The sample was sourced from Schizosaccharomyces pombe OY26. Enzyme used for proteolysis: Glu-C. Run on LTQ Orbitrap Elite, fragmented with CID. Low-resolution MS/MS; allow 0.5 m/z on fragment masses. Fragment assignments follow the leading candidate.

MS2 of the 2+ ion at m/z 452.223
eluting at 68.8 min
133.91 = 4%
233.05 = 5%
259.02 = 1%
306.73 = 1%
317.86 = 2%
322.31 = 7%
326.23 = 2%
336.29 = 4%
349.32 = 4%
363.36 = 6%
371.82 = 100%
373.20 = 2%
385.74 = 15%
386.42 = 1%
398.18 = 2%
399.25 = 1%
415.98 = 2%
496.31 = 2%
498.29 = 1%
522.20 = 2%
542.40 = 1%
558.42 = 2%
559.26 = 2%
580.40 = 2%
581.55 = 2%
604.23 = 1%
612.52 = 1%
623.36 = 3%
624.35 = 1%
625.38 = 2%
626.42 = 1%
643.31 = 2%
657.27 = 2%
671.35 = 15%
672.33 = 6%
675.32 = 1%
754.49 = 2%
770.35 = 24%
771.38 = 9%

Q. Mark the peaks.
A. y(1) (133.91), y(2) (233.05), y(5)^2 (322.31), b(5)^2 (336.29), b(6)^2 (385.74), b(5) (671.35), b(5) 13C (672.33), b(6) (770.35), b(6) 13C (771.38)

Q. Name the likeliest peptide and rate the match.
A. FIHC[Carbamidomethyl]LVD (very strong, 99%)

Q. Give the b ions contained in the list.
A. b5 and b6.